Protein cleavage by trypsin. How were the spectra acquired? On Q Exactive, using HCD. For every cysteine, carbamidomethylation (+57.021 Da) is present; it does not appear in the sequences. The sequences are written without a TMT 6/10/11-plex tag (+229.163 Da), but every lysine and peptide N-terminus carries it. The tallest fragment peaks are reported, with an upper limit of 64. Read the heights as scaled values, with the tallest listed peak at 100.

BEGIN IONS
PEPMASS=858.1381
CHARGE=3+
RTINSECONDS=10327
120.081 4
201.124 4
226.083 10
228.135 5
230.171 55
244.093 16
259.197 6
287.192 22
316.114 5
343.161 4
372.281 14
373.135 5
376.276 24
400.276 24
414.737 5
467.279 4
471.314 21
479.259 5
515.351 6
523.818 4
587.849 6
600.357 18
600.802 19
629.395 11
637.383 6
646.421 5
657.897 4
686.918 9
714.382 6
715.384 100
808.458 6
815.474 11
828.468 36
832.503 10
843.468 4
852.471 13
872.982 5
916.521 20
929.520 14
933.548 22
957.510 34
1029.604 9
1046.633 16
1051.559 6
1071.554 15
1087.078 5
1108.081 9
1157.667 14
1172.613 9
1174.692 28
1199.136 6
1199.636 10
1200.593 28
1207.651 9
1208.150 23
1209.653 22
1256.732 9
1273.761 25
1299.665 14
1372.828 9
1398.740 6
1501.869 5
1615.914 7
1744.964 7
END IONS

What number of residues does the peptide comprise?
A total of 18 residues.

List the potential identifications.
GLAEDIENEVVQITWNRK
Confidence: strong

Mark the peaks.
226.083: int(EN-H2O); 228.135: int(VQ); 230.171: cleaved tag; 244.093: int(EN); 259.197: a1; 287.192: b1; 316.114: int(AED); 343.161: int(NEV); 372.281: a2; 373.135: int(ENE); 376.276: y1; 400.276: b2; 467.279: y5(2+); 471.314: b3; 515.351: y2-NH3; 523.818: y6(2+); 587.849: y7(2+); 600.357: b4; 629.395: y3-NH3; 637.383: y8(2+); 646.421: y3; 686.918: y9(2+); 715.384: b5; 808.458: y11(2+); 815.474: y4-NH3; 828.468: b6; 832.503: y4; 852.471: p-NH3(3+); 872.982: y12(2+); 916.521: y5-NH3; 929.520: y13(2+); 933.548: y5; 957.510: b7; 1029.604: y6-NH3; 1046.633: y6; 1051.559: y15(2+); 1071.554: b8; 1087.078: y16(2+); 1157.667: y7-NH3; 1174.692: y7; 1200.593: b9; 1256.732: y8-NH3; 1273.761: y8; 1299.665: b10; 1372.828: y9; 1398.740: b11; 1501.869: y10; 1615.914: y11; 1744.964: y12

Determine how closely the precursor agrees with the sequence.
Theory gives m/z 858.1427; the error is then -5.4 ppm.

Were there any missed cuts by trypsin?
Cleavage did not occur after R17; the total is 1.

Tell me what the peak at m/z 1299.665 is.
The signal at m/z 1299.665 corresponds to b10, namely the first 10 residues (GLAEDIENEV), charge 1+.

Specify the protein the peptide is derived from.
116 kDa U5 small nuclear ribonucleoprotein component (EFTUD2, Q15029), residues 695 to 712.